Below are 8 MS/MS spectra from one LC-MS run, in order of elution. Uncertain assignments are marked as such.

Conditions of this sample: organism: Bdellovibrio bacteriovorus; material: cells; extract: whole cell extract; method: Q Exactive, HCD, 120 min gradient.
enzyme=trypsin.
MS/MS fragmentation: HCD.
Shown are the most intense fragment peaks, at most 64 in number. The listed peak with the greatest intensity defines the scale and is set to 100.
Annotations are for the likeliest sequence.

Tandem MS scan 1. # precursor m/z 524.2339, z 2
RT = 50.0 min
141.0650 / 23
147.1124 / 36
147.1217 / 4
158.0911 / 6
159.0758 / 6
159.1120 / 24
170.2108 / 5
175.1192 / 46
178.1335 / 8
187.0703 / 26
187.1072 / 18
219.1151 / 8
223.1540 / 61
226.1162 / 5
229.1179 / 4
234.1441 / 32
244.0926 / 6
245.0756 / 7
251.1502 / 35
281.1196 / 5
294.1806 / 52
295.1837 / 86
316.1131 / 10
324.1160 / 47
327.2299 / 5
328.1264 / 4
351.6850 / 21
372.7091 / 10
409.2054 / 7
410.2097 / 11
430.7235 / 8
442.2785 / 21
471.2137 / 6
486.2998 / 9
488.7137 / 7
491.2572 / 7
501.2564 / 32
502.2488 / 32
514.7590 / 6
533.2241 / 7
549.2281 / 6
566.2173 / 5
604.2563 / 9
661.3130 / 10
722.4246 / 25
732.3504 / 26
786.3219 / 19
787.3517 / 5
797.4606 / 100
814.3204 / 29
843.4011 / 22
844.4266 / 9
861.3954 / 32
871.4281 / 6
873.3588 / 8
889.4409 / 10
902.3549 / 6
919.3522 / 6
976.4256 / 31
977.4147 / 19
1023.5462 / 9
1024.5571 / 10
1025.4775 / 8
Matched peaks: y1 +K 147.1124; y2 +S 234.1441; y5 +LYE[Cation:Na] 661.3130; y6 +A 732.3504; y7 +E 861.3954; y8 +D 976.4256; y8^2+ 488.7137; b2 +AD 187.0703; b3 +E 316.1131; b7 814.3204; a2 159.0758; a7 786.3219
Candidate: ADEALYESK + a sodium ion in place of a proton (+21.982 Da) (site open) (90%)
Neutral mass: 1046.453 Da

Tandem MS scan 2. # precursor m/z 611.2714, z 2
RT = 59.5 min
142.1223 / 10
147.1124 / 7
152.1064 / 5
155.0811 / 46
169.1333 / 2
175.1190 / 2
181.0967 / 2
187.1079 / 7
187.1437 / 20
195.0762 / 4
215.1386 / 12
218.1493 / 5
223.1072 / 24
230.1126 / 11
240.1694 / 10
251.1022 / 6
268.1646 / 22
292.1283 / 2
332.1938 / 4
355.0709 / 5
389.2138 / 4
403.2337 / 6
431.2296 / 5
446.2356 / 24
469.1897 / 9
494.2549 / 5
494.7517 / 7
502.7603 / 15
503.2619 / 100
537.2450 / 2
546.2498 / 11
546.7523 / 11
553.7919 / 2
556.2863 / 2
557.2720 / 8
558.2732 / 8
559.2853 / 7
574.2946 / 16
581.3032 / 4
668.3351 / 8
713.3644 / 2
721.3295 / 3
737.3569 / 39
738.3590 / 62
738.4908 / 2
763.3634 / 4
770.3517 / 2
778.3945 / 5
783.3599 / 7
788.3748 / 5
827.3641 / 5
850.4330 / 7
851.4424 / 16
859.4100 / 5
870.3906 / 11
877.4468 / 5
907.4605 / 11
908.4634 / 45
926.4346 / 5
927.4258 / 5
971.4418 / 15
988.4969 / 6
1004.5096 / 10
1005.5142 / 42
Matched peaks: y1 +R 175.1190; y5 581.3032; y6 +S 668.3351; y7 +D 783.3599; y8 +S 870.3906; y9 +T 971.4418; b2 +SY 251.1022; a2 223.1072
Candidate: SYTSDSTSAFR (85%); alternatively something else (15%)
Modified residues: none | Molecular formula: C51H76N14O21 | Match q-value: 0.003 | Neutral mass: 1220.528 Da

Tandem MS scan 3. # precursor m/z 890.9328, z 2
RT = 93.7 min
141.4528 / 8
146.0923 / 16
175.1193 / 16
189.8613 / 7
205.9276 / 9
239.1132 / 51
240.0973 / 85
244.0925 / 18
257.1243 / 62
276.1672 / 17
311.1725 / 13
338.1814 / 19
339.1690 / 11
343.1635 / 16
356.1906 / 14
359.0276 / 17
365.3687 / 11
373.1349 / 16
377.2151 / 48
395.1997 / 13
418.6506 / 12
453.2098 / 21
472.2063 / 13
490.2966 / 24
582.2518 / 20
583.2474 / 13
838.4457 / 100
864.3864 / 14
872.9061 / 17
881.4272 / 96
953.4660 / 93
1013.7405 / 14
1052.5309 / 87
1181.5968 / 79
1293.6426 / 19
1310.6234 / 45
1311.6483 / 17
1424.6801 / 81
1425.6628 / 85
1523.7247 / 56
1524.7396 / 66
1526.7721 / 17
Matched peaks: y1 +R 175.1193; y2 +T 276.1672; y3 +T 377.2151; y4 +L 490.2966; y7 +SNF 838.4457; y8 +D 953.4660; y9 +V 1052.5309; y10 +E 1181.5968; y11 +E 1310.6234; y12 +N 1424.6801; y13 +V 1523.7247; b2 +QQ 257.1243; b3 +V 356.1906; b2-18 239.1132; b2-17 240.0973; b3-18 338.1814; b3-17 339.1690; b4-17 453.2098; b5-17 582.2518; precursor-18^2+ 881.4272; int. NE 244.0925; int. VNE 343.1635; int. NEE 373.1349; int. VNEE 472.2063; y13 M+1 1524.7396
Candidate: QQVNEEVDSNFLTTR at M+1 (99%)
Modified residues: none | Molecular formula: C74H118N22O29 | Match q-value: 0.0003 | Neutral mass: 1779.851 Da (M+1 peak)

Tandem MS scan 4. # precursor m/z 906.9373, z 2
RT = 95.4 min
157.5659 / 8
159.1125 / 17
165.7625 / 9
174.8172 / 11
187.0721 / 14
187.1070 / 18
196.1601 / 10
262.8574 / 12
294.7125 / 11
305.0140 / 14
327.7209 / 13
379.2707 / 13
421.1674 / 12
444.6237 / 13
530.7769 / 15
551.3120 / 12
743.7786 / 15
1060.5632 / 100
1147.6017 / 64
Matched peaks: y4 551.3120; y9 1060.5632; y9^2+ 530.7769; y10 +S 1147.6017; b2 +SV 187.1070; a2 159.1125; int. EG 187.0721
Candidate: SVEGEYSPPSEVYQIK at M+1 (85%); alternatively something else (15%)
Modified residues: none | Molecular formula: C81H122N18O29 | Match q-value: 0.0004 | Neutral mass: 1811.860 Da (M+1 peak)

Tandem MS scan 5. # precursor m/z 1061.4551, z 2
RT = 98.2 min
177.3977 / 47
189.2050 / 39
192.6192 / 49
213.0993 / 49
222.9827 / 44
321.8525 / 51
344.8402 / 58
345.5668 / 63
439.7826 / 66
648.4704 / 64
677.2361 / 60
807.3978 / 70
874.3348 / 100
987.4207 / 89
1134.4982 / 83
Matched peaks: y9 1134.4982; b8 874.3348; b9 +I 987.4207
Candidate: FDDGSTHNIPGC[Carbamidomethyl]YYEFAK at M+1 (50%); alternatively FDDGSTHNLPGC[Carbamidomethyl]YYEFAK at M+1 (10%); alternatively something else (40%)
Mass alone cannot separate the I and L versions.
Neutral mass: 2120.896 Da (M+1 peak)

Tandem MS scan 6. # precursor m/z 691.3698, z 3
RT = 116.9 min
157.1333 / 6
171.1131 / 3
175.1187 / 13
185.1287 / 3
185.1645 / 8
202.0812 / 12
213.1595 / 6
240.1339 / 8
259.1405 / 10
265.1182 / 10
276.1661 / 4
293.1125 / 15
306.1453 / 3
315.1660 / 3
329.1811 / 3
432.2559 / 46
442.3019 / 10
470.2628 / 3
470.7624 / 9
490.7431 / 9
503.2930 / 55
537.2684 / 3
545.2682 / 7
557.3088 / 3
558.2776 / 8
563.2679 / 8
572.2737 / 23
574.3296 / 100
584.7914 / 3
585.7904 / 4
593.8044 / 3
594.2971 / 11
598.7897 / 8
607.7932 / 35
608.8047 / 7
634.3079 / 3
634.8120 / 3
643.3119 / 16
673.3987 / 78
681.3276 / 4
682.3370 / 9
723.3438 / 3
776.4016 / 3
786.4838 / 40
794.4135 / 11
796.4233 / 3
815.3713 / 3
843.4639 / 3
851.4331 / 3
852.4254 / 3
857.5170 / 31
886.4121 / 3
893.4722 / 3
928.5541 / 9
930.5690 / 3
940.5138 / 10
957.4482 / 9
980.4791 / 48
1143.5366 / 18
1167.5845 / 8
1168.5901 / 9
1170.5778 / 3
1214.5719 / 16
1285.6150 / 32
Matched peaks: y1 +R 175.1187; y2 +T 276.1661; y4 +GV 432.2559; y5 +A 503.2930; y6 +A 574.3296; y7 +V 673.3987; y8 +L 786.4838; y9 +A 857.5170; y10 +A 928.5541; b4 329.1811; b7 +AGH 594.2971; b8 +S 681.3276; b9 +I 794.4135; b10 +G 851.4331; b11 +E 980.4791; b11^2+ 490.7431; b12 +Y 1143.5366; b12^2+ 572.2737; b13 +A 1214.5719; b13^2+ 607.7932; b14 +A 1285.6150; b14^2+ 643.3119; y2-17 259.1405; y6-17 557.3088; b3-18 240.1339; b9-18 776.4016; b12-18^2+ 563.2679; b13-18^2+ 598.7897; b14-18^2+ 634.3079; int. AL-28 157.1333; int. VA 171.1131; int. AL 185.1287; int. LV-28 185.1645; int. LV 213.1595; int. EY-28 265.1182; int. EY 293.1125; int. YAA 306.1453; b14-18^2+ M+1 634.8120; b8 M+1 682.3370
Candidate: ASVAAGHSIGEYAALVAAGVTR at M+1 (99%)
Modified residues: none | Molecular formula: C90H147N27O29 | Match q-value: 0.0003 | Neutral mass: 2071.088 Da (M+1 peak)

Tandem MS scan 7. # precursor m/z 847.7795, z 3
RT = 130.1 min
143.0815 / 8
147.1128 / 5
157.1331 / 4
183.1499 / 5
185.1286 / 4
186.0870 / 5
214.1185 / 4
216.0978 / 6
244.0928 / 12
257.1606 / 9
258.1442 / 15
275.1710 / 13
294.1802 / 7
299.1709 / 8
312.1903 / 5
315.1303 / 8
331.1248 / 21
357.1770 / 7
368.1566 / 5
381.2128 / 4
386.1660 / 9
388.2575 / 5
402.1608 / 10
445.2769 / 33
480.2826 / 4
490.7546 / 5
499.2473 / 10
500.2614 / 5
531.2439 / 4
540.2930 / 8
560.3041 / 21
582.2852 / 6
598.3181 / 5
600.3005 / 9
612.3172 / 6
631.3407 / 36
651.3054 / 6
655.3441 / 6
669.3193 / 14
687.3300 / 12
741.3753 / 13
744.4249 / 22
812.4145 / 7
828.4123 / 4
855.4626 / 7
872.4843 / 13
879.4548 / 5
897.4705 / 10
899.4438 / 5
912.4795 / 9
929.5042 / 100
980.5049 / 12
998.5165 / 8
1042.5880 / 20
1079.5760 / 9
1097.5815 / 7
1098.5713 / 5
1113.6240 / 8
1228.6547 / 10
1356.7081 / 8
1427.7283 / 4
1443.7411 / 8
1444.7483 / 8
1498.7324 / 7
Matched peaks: y1 +K 147.1128; y2 +Q 275.1710; y3 +I 388.2575; y4 +G 445.2769; y5 +D 560.3041; y6 +A 631.3407; y7 +L 744.4249; y8 +Q 872.4843; y9 +G 929.5042; y10 +I 1042.5880; y11 +A 1113.6240; y12 +D 1228.6547; y14 +GA 1356.7081; y15 +S 1443.7411; b2 +AA 143.0815; b3 +A 214.1185; b5 +GD 386.1660; b6 +L 499.2473; b7 +T 600.3005; b8 +S 687.3300; b10 +PI 897.4705; b11 +T 998.5165; b12 +V 1097.5815; b17 1498.7324; y2-18 257.1606; y2-17 258.1442; y8-17 855.4626; y9-17 912.4795; b5-18 368.1566; b7-18 582.2852; b8-18 669.3193; b10-18 879.4548; b11-18 980.5049; b12-18 1079.5760; int. AI-28 157.1331; int. AI 185.1286; int. GQ 186.0870; int. SGA 216.0978; int. AGD 244.0928; int. PIT-18 294.1802; int. IGQ 299.1709; int. PIT 312.1903; int. AAGD 315.1303; int. SGAD 331.1248; int. AGDL 357.1770; y15 M+1 1444.7483
Candidate: AAAGDLTSPITVSGADAIGQLADGIQK at M+1 (99%)
Modified residues: none | Molecular formula: C108H182N30O40 | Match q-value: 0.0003 | Neutral mass: 2540.317 Da (M+1 peak)

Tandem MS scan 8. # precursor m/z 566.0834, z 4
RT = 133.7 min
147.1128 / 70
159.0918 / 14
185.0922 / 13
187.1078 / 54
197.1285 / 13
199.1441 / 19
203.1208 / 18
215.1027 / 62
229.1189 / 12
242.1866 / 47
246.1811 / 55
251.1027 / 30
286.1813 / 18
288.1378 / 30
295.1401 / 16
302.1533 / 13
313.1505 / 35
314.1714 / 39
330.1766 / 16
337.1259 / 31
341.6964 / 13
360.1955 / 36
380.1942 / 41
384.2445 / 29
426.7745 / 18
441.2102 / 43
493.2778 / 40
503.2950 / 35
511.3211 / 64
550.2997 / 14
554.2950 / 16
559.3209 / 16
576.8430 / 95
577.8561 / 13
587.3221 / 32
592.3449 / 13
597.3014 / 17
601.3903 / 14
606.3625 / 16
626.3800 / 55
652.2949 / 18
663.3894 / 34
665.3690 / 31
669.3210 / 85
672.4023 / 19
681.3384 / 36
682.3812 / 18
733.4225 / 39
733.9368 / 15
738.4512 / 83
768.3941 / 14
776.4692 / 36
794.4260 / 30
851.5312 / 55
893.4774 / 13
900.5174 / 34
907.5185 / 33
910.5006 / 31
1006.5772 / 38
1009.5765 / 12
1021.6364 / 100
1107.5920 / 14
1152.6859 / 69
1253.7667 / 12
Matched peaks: y1 +K 147.1128; y2 +V 246.1811; y5 +EII 601.3903; y6 +H 738.4512; y7 +L 851.5312; y9 +GL 1021.6364; y9^2+ 511.3211; y10 +M 1152.6859; y10^2+ 576.8430; y11^2+ +V 626.3800; y13^2+ +DV 733.4225; b2 +IK 242.1866; b6 682.3812; b6^2+ 341.6964; b8 +LD 910.5006; b9 +V 1009.5765; b6-17 665.3690; b8-17 893.4774; int. PS 185.0922; int. DV-28 187.1078; int. VV 199.1441; int. DV 215.1027; int. LD 229.1189; int. VMG 288.1378; int. PSQ-18 295.1401; int. MGL 302.1533; int. PSQ 313.1505; int. DVV 314.1714; int. LHE 380.1942; int. PSQQ 441.2102; int. LLHE 493.2778; int. PSQQL 554.2950; int. PSQQLD 669.3210
Candidate: IKPSQQLDVVMGLLHEIIVK at M+1 (99%)
Modified residues: none | Molecular formula: C103H178N26O28S | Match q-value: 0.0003 | Neutral mass: 2260.304 Da (M+1 peak)